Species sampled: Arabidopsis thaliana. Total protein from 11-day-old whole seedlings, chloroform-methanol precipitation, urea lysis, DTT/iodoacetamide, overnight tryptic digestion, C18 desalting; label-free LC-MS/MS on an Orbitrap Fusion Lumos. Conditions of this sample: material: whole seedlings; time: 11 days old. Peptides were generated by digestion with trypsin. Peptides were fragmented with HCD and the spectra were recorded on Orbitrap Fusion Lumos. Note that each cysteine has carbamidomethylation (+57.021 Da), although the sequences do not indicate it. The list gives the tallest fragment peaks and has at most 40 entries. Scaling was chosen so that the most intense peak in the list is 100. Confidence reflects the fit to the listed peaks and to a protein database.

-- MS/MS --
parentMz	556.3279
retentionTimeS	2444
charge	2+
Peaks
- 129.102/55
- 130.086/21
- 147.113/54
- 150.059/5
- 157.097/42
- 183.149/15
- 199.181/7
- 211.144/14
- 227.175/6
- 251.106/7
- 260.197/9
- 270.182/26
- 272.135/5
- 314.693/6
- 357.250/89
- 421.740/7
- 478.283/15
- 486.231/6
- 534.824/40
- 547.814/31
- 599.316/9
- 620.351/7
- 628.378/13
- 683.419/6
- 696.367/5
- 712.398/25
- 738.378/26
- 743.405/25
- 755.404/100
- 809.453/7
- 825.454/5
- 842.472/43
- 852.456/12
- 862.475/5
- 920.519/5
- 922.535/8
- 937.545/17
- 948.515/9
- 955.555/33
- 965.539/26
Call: [+43.0058]-ILVDRDPIK
Posterior probability: 0.90
Runners-up: none found
Precursor error: +1.4 ppm | Share of listed intensity explained: 83% | Bond coverage: 7 of 8 | Protein's organism: Arabidopsis thaliana | Measured neutral mass: 1110.641 Da
Peak annotations: 755.40: b6 | 357.25: y3 | 129.10: a1 | 147.11: y1 | 842.47: y7 | 157.10: b1 | 955.56: y8 | 547.81: precursor-NH3 2+ | 738.38: b6-NH3 | 965.54: b8 | 270.18: b2 | 743.41: y6 | 130.09: y1-NH3 | 937.55: y8-H2O | 478.28: y8 2+ | 183.15: int(PI-CO) | 211.14: int(PI) | 628.38: y5 | 852.46: b7 | 260.20: y2 | 948.52: b8-NH3 | 421.74: y7 2+ | 486.23: int(VDRD) | 314.69: y5 2+ | 825.45: y7-NH3 | 272.14: int(DR)